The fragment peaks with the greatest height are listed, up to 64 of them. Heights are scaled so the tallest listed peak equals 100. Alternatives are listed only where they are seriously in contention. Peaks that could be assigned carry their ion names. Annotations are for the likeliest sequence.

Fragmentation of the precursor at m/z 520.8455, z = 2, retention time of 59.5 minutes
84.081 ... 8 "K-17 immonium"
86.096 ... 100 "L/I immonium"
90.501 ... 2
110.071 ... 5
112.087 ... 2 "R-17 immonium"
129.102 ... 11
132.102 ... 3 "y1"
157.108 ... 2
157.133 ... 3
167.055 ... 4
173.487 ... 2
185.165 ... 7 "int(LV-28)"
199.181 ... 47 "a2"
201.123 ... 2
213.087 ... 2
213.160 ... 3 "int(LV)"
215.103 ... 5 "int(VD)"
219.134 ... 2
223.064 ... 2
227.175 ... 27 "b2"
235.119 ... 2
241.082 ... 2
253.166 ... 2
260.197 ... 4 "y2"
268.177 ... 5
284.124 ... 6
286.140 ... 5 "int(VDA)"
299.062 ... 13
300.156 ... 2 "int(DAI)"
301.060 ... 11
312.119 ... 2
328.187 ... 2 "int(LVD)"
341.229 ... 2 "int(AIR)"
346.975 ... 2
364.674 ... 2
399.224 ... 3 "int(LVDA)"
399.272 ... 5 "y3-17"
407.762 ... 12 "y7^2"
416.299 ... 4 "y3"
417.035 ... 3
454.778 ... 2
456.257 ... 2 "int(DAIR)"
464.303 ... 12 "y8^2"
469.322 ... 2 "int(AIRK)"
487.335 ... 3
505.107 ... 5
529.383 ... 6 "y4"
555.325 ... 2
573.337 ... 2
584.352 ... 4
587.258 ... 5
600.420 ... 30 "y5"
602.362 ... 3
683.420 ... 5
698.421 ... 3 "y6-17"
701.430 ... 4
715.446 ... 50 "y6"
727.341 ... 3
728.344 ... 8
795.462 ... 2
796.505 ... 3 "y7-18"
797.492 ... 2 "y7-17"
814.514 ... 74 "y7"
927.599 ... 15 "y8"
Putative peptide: ILVDAIRKI (confidence 65%); else LIVDIAKRI (confidence 35%)
More than one sequence is compatible with the scan.
Observed mass: 1039.676 Da

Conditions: Source organism: Homo sapiens. The spectra come from peptides that were not subjected to protease digestion. Mass spectrometer: Orbitrap Fusion. Fragmentation method: HCD.